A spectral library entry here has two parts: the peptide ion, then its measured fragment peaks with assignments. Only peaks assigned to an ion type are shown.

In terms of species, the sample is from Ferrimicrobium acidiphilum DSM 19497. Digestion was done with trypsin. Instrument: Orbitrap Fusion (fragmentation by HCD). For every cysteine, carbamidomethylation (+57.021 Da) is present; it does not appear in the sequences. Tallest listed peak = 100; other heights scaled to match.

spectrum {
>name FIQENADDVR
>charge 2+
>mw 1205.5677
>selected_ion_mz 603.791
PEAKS
(120.081 22%) immonium F
(233.165 77%) a2
(261.159 19%) b2
(274.189 46%) y2
(389.217 20%) b3
(464.711 34%) y8-H2O++
(504.246 12%) y4
(575.281 12%) y5
(689.324 34%) y6
(800.354 10%) b7-H2O
(818.365 47%) b7
(929.404 34%) y8-NH3
(946.426 100%) y8
}
Probability: 0.99

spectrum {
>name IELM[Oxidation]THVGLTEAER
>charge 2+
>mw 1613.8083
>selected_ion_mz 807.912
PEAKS
(243.133 17%) b2
(356.222 12%) b3
(630.308 19%) y11++
(654.852 14%) y12-CH4SO++
(686.848 43%) y12++
(741.355 13%) b6
(751.370 12%) y13++
(775.397 68%) y7
(775.915 100%) parent-CH4SO++
(798.911 27%) parent-H2O++
(840.423 16%) b7
(874.466 35%) y8
(1011.525 39%) y9
(1112.589 20%) y10
}
Probability: 0.99